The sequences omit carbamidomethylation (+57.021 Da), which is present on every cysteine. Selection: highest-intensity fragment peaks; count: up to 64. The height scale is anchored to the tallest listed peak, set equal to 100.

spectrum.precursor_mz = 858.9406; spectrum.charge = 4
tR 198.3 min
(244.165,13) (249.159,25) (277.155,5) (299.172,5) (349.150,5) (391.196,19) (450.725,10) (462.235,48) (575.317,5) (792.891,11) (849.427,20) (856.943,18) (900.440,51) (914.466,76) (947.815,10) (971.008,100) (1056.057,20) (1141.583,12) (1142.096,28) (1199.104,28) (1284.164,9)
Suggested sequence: LYNAIQYGIDGNGLIDYDEVERLAVEHKPK
Chance of being right: 0.90
Modifications: none | Monoisotopic mass: 3431.7361 Da | Share of listed intensity explained: 75% | Protein: Serine hydroxymethyltransferase 2 (glyA2, Q88Q27) | Location: 139-168 | Measured neutral mass: 3431.733 Da | Stretches of unproven order: L1-Y2, Q6-Y7, G8-I9, G11-N12, G13-L14, Y17-K28, P29-K30
Fragment assignments:
(244.165,13)[y2] (249.159,25)[a2] (277.155,5)[b2] (299.172,5)[NAI internal] (349.150,5)[YNA internal] (391.196,19)[b3] (450.725,10)[?] (462.235,48)[b4] (575.317,5)[b5] (792.891,11)[?] (849.427,20)[?] (856.943,18)[y14++] (900.440,51)[?] (914.466,76)[y15++] (947.815,10)[?] (971.008,100)[y16++] (1056.057,20)[y18++] (1141.583,12)[y20++] (1142.096,28)[?] (1199.104,28)[y21++] (1284.164,9)[y23++]

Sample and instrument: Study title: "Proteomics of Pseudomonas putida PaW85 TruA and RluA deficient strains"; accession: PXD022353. Sample origin: Pseudomonas putida KT2440. Recorded for this sample: strain: PaW85 (KT2440 isogenic); material: whole cells; genotype: wild type; medium: M9 glucose + casamino acids; time: mid-log phase. Digested with trypsin. Data acquired on LTQ Orbitrap XL.